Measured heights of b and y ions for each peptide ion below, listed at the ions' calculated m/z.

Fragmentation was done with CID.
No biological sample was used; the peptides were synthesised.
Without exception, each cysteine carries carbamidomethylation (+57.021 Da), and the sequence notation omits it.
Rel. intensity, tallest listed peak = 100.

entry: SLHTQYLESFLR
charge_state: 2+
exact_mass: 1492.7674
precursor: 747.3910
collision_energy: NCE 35
masses: [288.2030, 338.1823, 435.2714, 439.2299, 486.7429, 522.3035, 530.2589, 567.2885, 578.8035, 647.3329, 651.3461, 660.3351, 703.8750, 730.3519, 764.4301, 843.4359, 927.4935, 972.4785, 1055.5520, 1059.5105, 1156.5997, 1206.5790, 1293.6586, 1319.6631]
heights: [3, 10, 3, 8, 2, 15, 3, 9, 1, 100, 12, 2, 9, 20, 16, 7, 31, 9, 25, 3, 38, 1, 3, 3]
ann: ["y2", "b3", "y3", "b4", "b8(2+)", "y4", "b9(2+)", "b5", "y9(2+)", "y10(2+)", "y5", "b11(2+)", "y11(2+)", "b6", "y6", "b7", "y7", "b8", "y8", "b9", "y9", "b10", "y10", "b11"]

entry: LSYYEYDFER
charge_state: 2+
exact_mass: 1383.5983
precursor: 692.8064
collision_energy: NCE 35
masses: [201.1234, 304.1616, 364.1867, 451.2299, 511.2167, 527.2500, 566.2569, 592.7484, 636.2644, 656.2926, 729.3203, 819.3560, 858.3629, 934.3829, 1021.4261, 1081.4513, 1184.4895, 1210.4939, 1271.5215]
heights: [2, 4, 8, 17, 3, 9, 32, 80, 5, 16, 87, 7, 100, 8, 84, 3, 47, 4, 14]
ann: ["b2", "y2", "b3", "y3", "y7(2+)", "b4", "y4", "y8(2+)", "y9(2+)", "b5", "y5", "b6", "y6", "b7", "y7", "b8", "y8", "b9", "y9"]

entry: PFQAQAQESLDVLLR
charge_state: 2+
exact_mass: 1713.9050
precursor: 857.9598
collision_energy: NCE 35
masses: [245.1284, 288.2030, 373.1870, 401.2871, 444.2242, 500.3555, 536.8035, 572.2827, 615.3824, 636.3513, 643.3198, 671.8699, 728.4665, 735.8992, 771.3784, 809.4334, 815.4985, 900.4210, 944.5411, 987.4531, 1072.5997, 1100.5371, 1143.6368, 1215.5641, 1271.6954, 1314.6324, 1342.7325, 1427.7166, 1470.7911, 1540.8005]
heights: [2, 7, 30, 25, 20, 25, 1, 27, 30, 3, 22, 3, 21, 13, 18, 6, 55, 17, 52, 6, 62, 8, 100, 20, 44, 17, 48, 9, 8, 9]
ann: ["b2", "y2", "b3", "y3", "b4", "y4", "y9(2+)", "b5", "y5", "y11(2+)", "b6", "y12(2+)", "y6", "y13(2+)", "b7", "y14(2+)", "y7", "b8", "y8", "b9", "y9", "b10", "y10", "b11", "y11", "b12", "y12", "b13", "y13", "b14"]

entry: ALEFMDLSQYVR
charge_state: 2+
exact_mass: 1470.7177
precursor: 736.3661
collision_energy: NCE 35
masses: [274.1874, 314.1711, 383.2163, 437.2507, 440.7298, 461.2395, 506.2500, 565.3093, 579.7842, 592.2800, 644.3055, 652.3413, 700.8476, 707.3069, 765.4254, 820.3909, 880.4523, 907.4230, 1011.4928, 1035.4816, 1158.5612, 1198.5449, 1287.6038, 1297.6133]
heights: [16, 11, 2, 58, 3, 15, 5, 50, 4, 33, 31, 100, 10, 65, 28, 61, 70, 25, 43, 32, 36, 27, 13, 61]
ann: ["y2", "b3", "y6(2+)", "y3", "y7(2+)", "b4", "y8(2+)", "y4", "y9(2+)", "b5", "y10(2+)", "y5", "y11(2+)", "b6", "y6", "b7", "y7", "b8", "y8", "b9", "y9", "b10", "y10", "b11"]

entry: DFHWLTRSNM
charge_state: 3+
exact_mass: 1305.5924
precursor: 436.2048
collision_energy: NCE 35
masses: [150.0583, 304.6447, 350.1661, 351.1333, 400.1616, 478.7405, 507.2344, 522.7558, 579.2780, 596.2900, 608.2820]
heights: [10, 3, 10, 3, 7, 7, 7, 40, 100, 3, 27]
ann: ["y1", "y5(2+)", "b5(2+)", "y3", "b3", "b7(2+)", "y4", "y8(2+)", "b9(2+)", "y9(2+)", "y5"]

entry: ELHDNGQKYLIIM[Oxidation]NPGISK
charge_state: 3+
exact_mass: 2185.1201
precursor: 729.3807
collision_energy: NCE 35
masses: [234.1448, 243.1339, 251.1552, 347.2289, 380.1928, 381.6944, 404.2504, 438.2364, 461.7225, 495.2198, 501.3031, 543.2542, 551.3204, 599.7962, 609.2627, 615.3461, 632.8521, 656.3383, 666.2842, 696.8996, 712.8802, 762.3815, 786.3979, 789.4396, 794.3428, 843.4194, 846.4611, 875.4655, 903.9745, 920.4565, 922.4377, 972.5040, 976.9986, 988.5496, 1020.5146, 1085.5011, 1101.6337, 1198.5851, 1264.6970, 1311.6692]
heights: [12, 1, 2, 3, 8, 2, 2, 15, 5, 18, 37, 14, 2, 36, 4, 48, 8, 54, 5, 15, 26, 67, 15, 13, 17, 19, 21, 100, 45, 7, 8, 18, 43, 69, 7, 1, 19, 7, 5, 7]
ann: ["y2", "b2", "y5(2+)", "y3", "b3", "y7(2+)", "y4", "y8(2+)", "b8(2+)", "b4", "y5", "b9(2+)", "y10(2+)", "b10(2+)", "b5", "y6", "y11(2+)", "b11(2+)", "b6", "y12(2+)", "b12(2+)", "y7", "b13(2+)", "y14(2+)", "b7", "b14(2+)", "y15(2+)", "y8", "y16(2+)", "b16(2+)", "b8", "y17(2+)", "b17(2+)", "y9", "b18(2+)", "b9", "y10", "b10", "y11", "b11"]

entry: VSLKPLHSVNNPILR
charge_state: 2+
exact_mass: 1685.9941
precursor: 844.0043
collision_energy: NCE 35
masses: [428.2867, 498.3398, 525.3395, 612.3828, 630.3646, 638.4236, 694.4120, 726.4257, 750.9541, 775.4825, 794.4701, 825.4941, 862.5145, 912.5261, 961.5829, 1049.5851, 1075.6259, 1162.6691, 1189.6688, 1259.7219, 1387.8169, 1512.8896]
heights: [2, 3, 4, 3, 10, 4, 13, 8, 4, 11, 5, 14, 2, 21, 3, 16, 2, 3, 3, 100, 1, 4]
ann: ["b4", "y4", "b5", "y5", "y11(2+)", "b6", "y12(2+)", "y6", "y13(2+)", "b7", "y14(2+)", "y7", "b8", "y8", "b9", "y9", "b10", "y10", "b11", "y11", "y12", "b14"]

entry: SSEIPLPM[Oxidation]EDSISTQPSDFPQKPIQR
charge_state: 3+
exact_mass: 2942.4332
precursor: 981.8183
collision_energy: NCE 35
masses: [304.1139, 417.1980, 507.2982, 627.3348, 914.9813, 1013.5891, 1159.0601, 1215.6481, 1264.5967]
heights: [1, 3, 1, 2, 1, 1, 16, 1, 100]
ann: ["b3", "b4", "y8(2+)", "b6", "y16(2+)", "y8", "y20(2+)", "y10", "b23(2+)"]